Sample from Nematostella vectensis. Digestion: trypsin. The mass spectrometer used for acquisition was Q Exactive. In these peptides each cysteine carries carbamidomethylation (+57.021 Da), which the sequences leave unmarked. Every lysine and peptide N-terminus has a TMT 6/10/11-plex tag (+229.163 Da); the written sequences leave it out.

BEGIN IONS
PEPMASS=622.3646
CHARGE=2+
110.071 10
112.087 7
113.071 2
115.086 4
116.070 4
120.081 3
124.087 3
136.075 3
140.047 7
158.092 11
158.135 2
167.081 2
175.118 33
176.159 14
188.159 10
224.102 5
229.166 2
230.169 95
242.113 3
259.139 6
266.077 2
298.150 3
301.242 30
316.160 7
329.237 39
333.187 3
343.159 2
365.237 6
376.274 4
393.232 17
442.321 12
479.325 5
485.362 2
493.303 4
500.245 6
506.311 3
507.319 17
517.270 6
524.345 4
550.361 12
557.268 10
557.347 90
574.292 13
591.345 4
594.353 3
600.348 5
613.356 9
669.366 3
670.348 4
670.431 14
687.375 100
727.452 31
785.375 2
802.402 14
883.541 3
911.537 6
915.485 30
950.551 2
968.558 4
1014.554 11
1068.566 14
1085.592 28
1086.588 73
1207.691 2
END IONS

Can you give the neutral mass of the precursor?
The value is 1242.715 Da, the product of (m/z − 1.00728) and 2.

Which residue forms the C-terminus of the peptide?
Arginine [R].

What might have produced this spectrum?
VLDIGPSGTR, probability 99%

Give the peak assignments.
y_7 at 687.375, intact tag at 230.169, b_3 at 557.347, b_1 at 329.237, y_1 at 175.118, b_5 at 727.452, a_1 at 301.242, y_9 at 915.485, b_4 at 670.431, y_8 at 802.402, y_6 at 574.292, b_2 at 442.321, y_1-NH3 at 158.092, y_6-NH3 at 557.268, precursor-H2O++ at 613.356, y_3-NH3 at 316.160, imm(R-NH3) at 112.087, y_5-NH3 at 500.245, b_7 at 911.537, y_5++ at 259.139, y_5 at 517.270, int GPS-H2O at 224.102, b_8 at 968.558, y_7-NH3 at 670.348, y_3 at 333.187, y_7-H2O at 669.366, int GPS at 242.113, a_7 at 883.541, y_8-NH3 at 785.375, b_8-H2O at 950.551, int PSGT at 343.159

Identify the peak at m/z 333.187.
The ion y_3 gives the peak at m/z 333.187; it corresponds to the last 3 residues (GTR), charge 1+.

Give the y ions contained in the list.
y1, y3, y5, y6, y7, y8 and y9.

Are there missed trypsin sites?
It has none.